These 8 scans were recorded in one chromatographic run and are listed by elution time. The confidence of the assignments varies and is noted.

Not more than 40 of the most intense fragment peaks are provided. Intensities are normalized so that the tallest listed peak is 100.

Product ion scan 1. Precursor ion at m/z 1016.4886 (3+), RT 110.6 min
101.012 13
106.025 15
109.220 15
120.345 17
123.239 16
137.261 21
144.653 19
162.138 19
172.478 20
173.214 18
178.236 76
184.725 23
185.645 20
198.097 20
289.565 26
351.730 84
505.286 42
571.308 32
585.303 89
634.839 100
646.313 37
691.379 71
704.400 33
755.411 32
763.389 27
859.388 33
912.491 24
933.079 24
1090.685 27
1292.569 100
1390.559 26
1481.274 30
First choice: (tmt)-K(tmt)N(deam)GSYC(cam)VLQMDPSYSPDENEVR - 0.90
From protein: Bifunctional purine biosynthesis protein ATIC (ATIC, A0ABI7ZRX7); Order not fixed by the main ion series: K1-N2, G3-Y5, M10-D11, P12-D17, E18-R22
Explained peaks: 351.730 is b2^2 | 505.286 is b5^2 | 585.303 is b6^2 | 634.839 is b7^2 | 646.313 is y5 | 691.379 is b8^2 | 755.411 is b9^2 | 1292.569 is y11 | 1390.559 is y12-NH3

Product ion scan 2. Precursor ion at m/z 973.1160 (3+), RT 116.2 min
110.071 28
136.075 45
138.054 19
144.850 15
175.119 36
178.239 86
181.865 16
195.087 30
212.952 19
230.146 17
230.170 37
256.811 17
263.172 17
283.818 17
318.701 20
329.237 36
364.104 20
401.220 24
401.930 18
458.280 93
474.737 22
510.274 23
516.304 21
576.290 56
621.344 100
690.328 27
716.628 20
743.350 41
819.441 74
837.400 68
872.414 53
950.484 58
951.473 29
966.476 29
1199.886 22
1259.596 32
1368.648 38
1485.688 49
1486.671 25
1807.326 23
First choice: (tmt)-VEYPTM(ox)YSTDPEN(deam)GHLFNC(cam)IQR - 0.40; or anything else - 0.60
Explained peaks: 110.071 is imm(H) | 136.075 is imm(Y) | 175.119 is y1 | 195.087 is int GH | 230.170 is cleaved tag | 329.237 is b1 | 458.280 is b2 | 576.290 is y4 | 621.344 is b3 | 690.328 is y5 | 743.350 is y12^2 | 819.441 is b5 | 837.400 is y6 | 950.484 is y7 | 966.476 is b6 | 1259.596 is y10 | 1368.648 is b10-CH4SO | 1485.688 is y12

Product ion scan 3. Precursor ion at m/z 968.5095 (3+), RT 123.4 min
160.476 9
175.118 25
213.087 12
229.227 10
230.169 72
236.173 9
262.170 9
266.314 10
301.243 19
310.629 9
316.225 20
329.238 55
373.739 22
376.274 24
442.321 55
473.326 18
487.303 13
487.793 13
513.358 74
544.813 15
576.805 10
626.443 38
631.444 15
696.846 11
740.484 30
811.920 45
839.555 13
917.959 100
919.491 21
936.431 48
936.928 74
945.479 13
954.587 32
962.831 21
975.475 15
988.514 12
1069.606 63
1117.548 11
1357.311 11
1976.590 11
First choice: (tmt)-VIAINVDDPDAANYN(deam)DINDVK(tmt)R - 0.50; or (tmt)-VIAINVDDPDAANYNDIN(deam)DVK(tmt)R - 0.20; or (tmt)-VIAINVDDPDAAN(deam)YNDINDVK(tmt)R - 0.20
The peaks do not settle the modification site.
From protein: inorganic diphosphatase (PPA1, A0ABI7YW96)
Explained peaks for the leading candidate: 175.118 is y1 | 213.087 is int DP | 230.169 is cleaved tag | 301.243 is a1 | 316.225 is y3^2 | 329.238 is b1 | 373.739 is y4^2 | 442.321 is b2 | 487.303 is y6^2 | 513.358 is b3 | 544.813 is y7^2 | 626.443 is b4 | 631.444 is y3 | 740.484 is b5 | 811.920 is y12^2 | 839.555 is b6 | 917.959 is y14^2 | 954.587 is b7 | 962.831 is precursor-NH3^3 | 975.475 is y15^2 | 1069.606 is b8

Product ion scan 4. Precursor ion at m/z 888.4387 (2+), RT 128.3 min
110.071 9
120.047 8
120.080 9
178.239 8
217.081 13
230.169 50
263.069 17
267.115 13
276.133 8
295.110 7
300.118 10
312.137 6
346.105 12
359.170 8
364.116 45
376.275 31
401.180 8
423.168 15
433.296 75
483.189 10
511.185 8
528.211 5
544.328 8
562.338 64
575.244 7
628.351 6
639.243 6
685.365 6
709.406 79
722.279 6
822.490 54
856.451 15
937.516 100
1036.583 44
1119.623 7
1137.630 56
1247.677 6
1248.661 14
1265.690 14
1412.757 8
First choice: TDM(ox)FQTVDLFEGK(tmt) - 0.99
From protein: Transgelin (TAGLN, A0ABI8ADB1); Order not fixed by the main ion series: T1-D2
Explained peaks: 120.080 is imm(F) | 217.081 is b2 | 230.169 is cleaved tag | 263.069 is int DM(ox) | 267.115 is int M(ox)F-CO | 276.133 is int FQ | 295.110 is int M(ox)F | 300.118 is b3-CH4SO | 346.105 is b3-H2O | 364.116 is b3 | 376.275 is y1 | 423.168 is int M(ox)FQ | 433.296 is y2 | 483.189 is a4 | 511.185 is b4 | 544.328 is y3-H2O | 562.338 is y3 | 575.244 is b5-CH4SO | 639.243 is b5 | 709.406 is y4 | 722.279 is b6-H2O | 822.490 is y5 | 937.516 is y6 | 1036.583 is y7 | 1119.623 is y8-H2O | 1137.630 is y8 | 1247.677 is y9-H2O | 1248.661 is y9-NH3 | 1265.690 is y9 | 1412.757 is y10

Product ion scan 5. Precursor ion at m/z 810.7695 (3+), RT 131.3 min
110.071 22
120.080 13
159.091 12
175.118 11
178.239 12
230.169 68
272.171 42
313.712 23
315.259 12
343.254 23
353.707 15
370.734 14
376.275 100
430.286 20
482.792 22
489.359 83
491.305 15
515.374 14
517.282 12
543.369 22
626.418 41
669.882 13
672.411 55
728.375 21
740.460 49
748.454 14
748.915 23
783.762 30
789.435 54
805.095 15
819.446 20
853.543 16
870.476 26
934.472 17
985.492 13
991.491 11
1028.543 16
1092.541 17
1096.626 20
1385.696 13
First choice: (tmt)-ISIEM(ox)N(deam)GTLEDQLNHLK(tmt) - 0.99
From protein: Actinin alpha 4 (ACTN4, A0ABI8AA22); Order not fixed by the main ion series: L9-E10
Explained peaks: 110.071 is imm(H) | 230.169 is cleaved tag | 313.712 is y3^2 | 315.259 is a1 | 343.254 is b1 | 370.734 is y4^2 | 376.275 is y1 | 430.286 is b2 | 482.792 is y6-NH3^2 | 489.359 is y2 | 491.305 is y6^2 | 515.374 is a3 | 543.369 is b3 | 626.418 is y3 | 669.882 is y9^2 | 672.411 is b4 | 740.460 is y4 | 748.915 is y11^2 | 789.435 is precursor-CH4SO^3 | 805.095 is precursor-NH3^3 | 819.446 is b5 | 853.543 is y5 | 870.476 is b6-CH4SO | 934.472 is b6 | 991.491 is b7 | 1028.543 is b8-CH4SO | 1092.541 is b8 | 1096.626 is y7 | 1385.696 is b11-CH4SO

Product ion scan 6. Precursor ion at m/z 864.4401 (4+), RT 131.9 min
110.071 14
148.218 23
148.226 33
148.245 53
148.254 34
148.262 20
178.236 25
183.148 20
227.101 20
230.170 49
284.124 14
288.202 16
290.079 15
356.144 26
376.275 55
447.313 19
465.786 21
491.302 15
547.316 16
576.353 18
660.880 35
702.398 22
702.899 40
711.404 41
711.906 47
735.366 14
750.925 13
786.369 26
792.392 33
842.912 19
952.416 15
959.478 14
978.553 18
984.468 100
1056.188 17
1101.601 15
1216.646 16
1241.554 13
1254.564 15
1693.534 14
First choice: (tmt)-K(tmt)LDDYLNTPLPEEIDANTC(cam)GDEDK(tmt) picked at isotope +2 - 0.90
From protein: Chloride intracellular channel protein (CLIC5, A0ABI7Z8C3); Order not fixed by the main ion series: K1-D4, L6-N7, P9-T18, D21-E22
Explained peaks: 230.170 is cleaved tag | 356.144 is int PEE | 376.275 is y1 | 465.786 is b4^2 | 491.302 is y2 | 547.316 is b5^2 | 660.880 is b7^2 | 702.398 is b8-H2O^2 | 702.899 is b8-H2O^2 13C | 711.404 is b8^2 | 711.906 is b8^2 13C | 735.366 is y4 | 750.925 is b9-H2O^2 | 792.392 is y5 | 952.416 is y6

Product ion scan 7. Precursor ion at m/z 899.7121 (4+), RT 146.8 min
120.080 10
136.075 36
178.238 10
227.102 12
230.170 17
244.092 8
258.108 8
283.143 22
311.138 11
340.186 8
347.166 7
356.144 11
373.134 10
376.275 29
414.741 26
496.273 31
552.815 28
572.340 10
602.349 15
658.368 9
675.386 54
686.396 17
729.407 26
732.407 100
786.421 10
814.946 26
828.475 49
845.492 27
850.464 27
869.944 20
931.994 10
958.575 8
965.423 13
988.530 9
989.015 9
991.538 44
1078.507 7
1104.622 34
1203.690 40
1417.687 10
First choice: (tmt)-K(tmt)DVDVQIDQEAYLPEEIAGGVEIYN(deam)GDR picked at isotope +1 - 0.65; or anything else - 0.35
Explained peaks: 136.075 is imm(Y) | 230.170 is cleaved tag | 347.166 is y3 | 572.340 is b6^2 | 686.396 is b8^2 | 814.946 is b10^2 | 850.464 is b11^2 | 931.994 is b12^2 | 988.530 is b13^2

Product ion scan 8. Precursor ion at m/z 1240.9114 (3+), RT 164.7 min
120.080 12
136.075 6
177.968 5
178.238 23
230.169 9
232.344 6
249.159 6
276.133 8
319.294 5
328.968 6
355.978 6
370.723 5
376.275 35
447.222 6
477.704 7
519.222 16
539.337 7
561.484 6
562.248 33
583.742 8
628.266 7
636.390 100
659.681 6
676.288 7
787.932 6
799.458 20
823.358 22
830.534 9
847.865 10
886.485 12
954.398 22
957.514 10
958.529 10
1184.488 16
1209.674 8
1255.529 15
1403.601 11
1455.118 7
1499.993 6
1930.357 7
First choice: (tmt)-GC(cam)N(deam)GGFMTEAFQYIIDNNGIDSEASYPYK(tmt) - 0.90
From protein: Cathepsin S (CTSS, A0ABI7ZVM4); Order not fixed by the main ion series: G1-C2, T8-E9, F11-E23
Explained peaks: 120.080 is imm(F) | 136.075 is imm(Y) | 230.169 is cleaved tag | 276.133 is int FQ | 376.275 is y1 | 447.222 is b2 | 539.337 is y2 | 562.248 is b3 | 636.390 is y3 | 676.288 is b5 | 799.458 is y4 | 823.358 is b6 | 886.485 is y5 | 954.398 is b7 | 957.514 is y6 | 1184.488 is b9 | 1255.529 is b10

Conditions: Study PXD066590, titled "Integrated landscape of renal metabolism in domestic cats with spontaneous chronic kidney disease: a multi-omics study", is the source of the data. Organism(s): Felis catus. Conditions of this sample: material: kidney cortex. Peptides were produced with trypsin as the protease. Tandem mass spectra were obtained on Orbitrap Fusion Lumos.